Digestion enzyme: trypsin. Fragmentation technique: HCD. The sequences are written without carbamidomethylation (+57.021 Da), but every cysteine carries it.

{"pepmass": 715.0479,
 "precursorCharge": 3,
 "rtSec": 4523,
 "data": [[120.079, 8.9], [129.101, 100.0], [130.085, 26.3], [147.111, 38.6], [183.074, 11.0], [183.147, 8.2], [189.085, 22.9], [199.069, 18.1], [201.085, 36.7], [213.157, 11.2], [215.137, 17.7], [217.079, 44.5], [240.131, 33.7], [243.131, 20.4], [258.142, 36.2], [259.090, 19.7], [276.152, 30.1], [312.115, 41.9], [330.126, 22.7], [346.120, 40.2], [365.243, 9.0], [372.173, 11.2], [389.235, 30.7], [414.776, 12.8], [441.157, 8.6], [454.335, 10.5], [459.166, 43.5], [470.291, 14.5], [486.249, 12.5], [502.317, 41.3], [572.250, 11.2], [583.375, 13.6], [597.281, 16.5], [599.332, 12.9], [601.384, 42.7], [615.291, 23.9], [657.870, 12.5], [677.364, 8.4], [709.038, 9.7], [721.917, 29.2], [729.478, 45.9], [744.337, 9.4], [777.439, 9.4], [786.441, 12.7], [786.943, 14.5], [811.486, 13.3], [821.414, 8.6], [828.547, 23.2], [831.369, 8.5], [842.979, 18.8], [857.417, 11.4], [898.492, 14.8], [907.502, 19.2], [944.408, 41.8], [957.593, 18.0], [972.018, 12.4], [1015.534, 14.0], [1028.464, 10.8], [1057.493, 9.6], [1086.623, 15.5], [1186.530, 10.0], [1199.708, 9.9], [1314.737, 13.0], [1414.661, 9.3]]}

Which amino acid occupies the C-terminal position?
It is lysine (K).

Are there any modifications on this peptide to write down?
Yes, report carbamylation on the N-terminus.

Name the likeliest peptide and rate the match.
(carb)-ASEELQKDLEEVKVLLEK [0.90]

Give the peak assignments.
y(1)-H2O at 129.101 | y(1)-NH3 at 130.085 | y(1) at 147.111 | y(2)-H2O at 258.142 | y(2) at 276.152 | int. SEE at 346.120 | y(6)++ at 365.243 | int. EEL at 372.173 | y(3) at 389.235 | y(7)++ at 414.776 | int. KVLL at 454.335 | y(8)-H2O++ at 470.291 | int. KDLE at 486.249 | y(4) at 502.317 | y(5)-H2O at 583.375 | y(5) at 601.384 | y(11)++ at 657.870 | prec-H2O+++ at 709.038 | y(12)++ at 721.917 | y(6) at 729.478 | y(13)-NH3++ at 777.439 | b(14)++ at 821.414 | y(7) at 828.547 | y(15)-NH3++ at 898.492 | y(8) at 957.593 | y(9) at 1086.623 | y(10) at 1199.708 | y(11) at 1314.737 | b(12) at 1414.661

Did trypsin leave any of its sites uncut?
Yes, 2; the enzyme did not cut after K7 and K13.

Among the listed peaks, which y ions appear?
y1, y2, y3, y4, y5, y6, y7, y8, y9, y10, y11 and y12.